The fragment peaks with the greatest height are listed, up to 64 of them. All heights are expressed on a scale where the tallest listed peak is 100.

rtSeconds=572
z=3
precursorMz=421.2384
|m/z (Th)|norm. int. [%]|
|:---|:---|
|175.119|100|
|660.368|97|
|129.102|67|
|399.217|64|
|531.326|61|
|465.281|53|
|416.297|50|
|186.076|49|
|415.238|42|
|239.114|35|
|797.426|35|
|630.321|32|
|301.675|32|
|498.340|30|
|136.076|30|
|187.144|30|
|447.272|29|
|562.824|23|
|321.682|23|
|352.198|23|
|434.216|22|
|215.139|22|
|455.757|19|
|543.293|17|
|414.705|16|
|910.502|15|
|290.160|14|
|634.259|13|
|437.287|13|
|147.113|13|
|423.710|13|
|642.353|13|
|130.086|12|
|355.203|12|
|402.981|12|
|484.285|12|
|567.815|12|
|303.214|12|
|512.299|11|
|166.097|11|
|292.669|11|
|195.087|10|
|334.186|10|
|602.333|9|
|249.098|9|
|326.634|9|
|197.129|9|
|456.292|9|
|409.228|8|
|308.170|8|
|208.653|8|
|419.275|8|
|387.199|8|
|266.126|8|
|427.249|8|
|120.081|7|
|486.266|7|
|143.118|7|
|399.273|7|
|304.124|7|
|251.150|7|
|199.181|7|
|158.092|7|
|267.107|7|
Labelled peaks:
175.119 → y1 +R
303.214 → y2 +K
416.297 → y3 +L
208.653 → y3++
531.326 → y4 +D
660.368 → y5 +E
797.426 → y6 +H
399.217 → y6++
910.502 → y7 +L
455.757 → y7++
512.299 → y8++ +L
562.824 → y9++ +T
239.114 → b2 +HT
352.198 → b3 +L
465.281 → b4 +L
301.675 → b5++ +H
423.710 → b7++ +ED
158.092 → y1-NH3
399.273 → y3-NH3
642.353 → y5-H2O
321.682 → y5-H2O++
334.186 → b3-H2O
447.272 → b4-H2O
292.669 → b5-H2O++
414.705 → b7-H2O++
437.287 → a4
415.238 → precursor-H2O+++
187.144 → int(TL-CO)
197.129 → int(TL-H2O)
215.139 → int(TL)
249.098 → int(HE-H2O)
251.150 → int(LH)
267.107 → int(HE)
Ranked matches: {"HTLLHEDLKR": "99%"}
Mods: none
Calculated monoisotopic mass: 1260.6939 Da
Precursor error: -0.4 ppm
Bonds covered: 9 of 9
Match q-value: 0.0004
Order not shown by the fragments: none

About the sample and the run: Digestion of the proteins employed trypsin. Acquisition: HCD on Q Exactive HF.